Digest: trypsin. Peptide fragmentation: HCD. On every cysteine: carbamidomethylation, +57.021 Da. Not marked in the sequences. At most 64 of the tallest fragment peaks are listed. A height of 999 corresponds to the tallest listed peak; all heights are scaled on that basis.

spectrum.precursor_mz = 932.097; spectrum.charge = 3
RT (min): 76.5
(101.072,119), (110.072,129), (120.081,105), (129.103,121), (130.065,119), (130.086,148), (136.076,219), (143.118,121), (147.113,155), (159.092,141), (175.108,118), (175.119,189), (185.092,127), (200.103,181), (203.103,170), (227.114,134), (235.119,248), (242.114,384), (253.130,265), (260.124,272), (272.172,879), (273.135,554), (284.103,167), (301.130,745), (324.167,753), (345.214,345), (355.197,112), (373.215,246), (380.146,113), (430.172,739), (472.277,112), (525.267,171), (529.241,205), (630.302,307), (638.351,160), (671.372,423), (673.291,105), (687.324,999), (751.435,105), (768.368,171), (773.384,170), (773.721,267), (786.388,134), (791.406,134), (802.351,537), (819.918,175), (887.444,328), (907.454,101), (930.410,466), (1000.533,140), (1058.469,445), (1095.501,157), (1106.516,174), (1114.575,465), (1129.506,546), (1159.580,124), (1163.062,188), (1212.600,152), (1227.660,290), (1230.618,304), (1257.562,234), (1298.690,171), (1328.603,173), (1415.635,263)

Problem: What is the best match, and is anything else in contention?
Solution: NWEVGSITYDTLSAQAQQDGPCTPR
Estimated probability: 0.99

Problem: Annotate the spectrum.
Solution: immonium Q 101.072, immonium Y 136.076, immonium W 159.092, y1 175.119, internal AQ 200.103, y2 272.172, a2 273.135, b2-17 284.103, b2 301.130, y3 373.215, internal TYD 380.146, b3 430.172, b4 529.241, y5 630.302, b6 673.291, y6 687.324, b7-18 768.368, y7 802.351, y8 930.410, y9 1058.469, y10 1129.506, y11 1257.562, y12 1328.603, y13 1415.635
Probable co-eluting peptide: TTGIVLDSGDGVTHNVPIYEGYALPHA (3+), giving b2 203.103, y2 227.114, b3 260.124, y3 324.167, b5 472.277, y11 1230.618